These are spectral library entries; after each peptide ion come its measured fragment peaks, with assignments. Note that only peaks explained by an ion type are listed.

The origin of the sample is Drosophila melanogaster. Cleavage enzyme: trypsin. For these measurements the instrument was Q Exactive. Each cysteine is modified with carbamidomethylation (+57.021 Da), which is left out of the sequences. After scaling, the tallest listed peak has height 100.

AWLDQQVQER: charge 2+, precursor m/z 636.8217
258.123/100 = b2
902.430/93 = y7
1015.518/77 = y8
787.407/44 = y6
230.129/44 = a2
101.069/32 = imm. Q
175.119/25 = y1
531.287/17 = y4
159.091/11 = imm. W
659.344/9 = y5
432.219/9 = y3
770.373/7 = y6-NH3
102.055/6 = imm. E
304.162/5 = y2
371.205/4 = b3
228.133/4 = QV internal
385.204/3 = y6-H2O++
Confidence: firm

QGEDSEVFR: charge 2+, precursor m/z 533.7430
525.239/100 = prec-NH3++
637.327/47 = y5
175.119/42 = y1
322.188/38 = y2
102.055/24 = imm. E
120.081/23 = imm. F
421.256/22 = y3
752.362/21 = y6
412.146/18 = b4-H2O
524.740/17 = prec-H2O++
101.071/14 = a1
168.077/13 = b2-H2O
550.295/13 = y4
169.061/11 = b2-NH3
938.415/10 = y8
881.392/9 = y7
158.093/8 = a2
305.161/6 = y2-NH3
298.103/6 = b3-NH3
297.120/5 = b3-H2O
735.344/5 = y6-NH3
500.165/4 = b5-NH3
112.087/3 = imm. R-NH3
Confidence: firm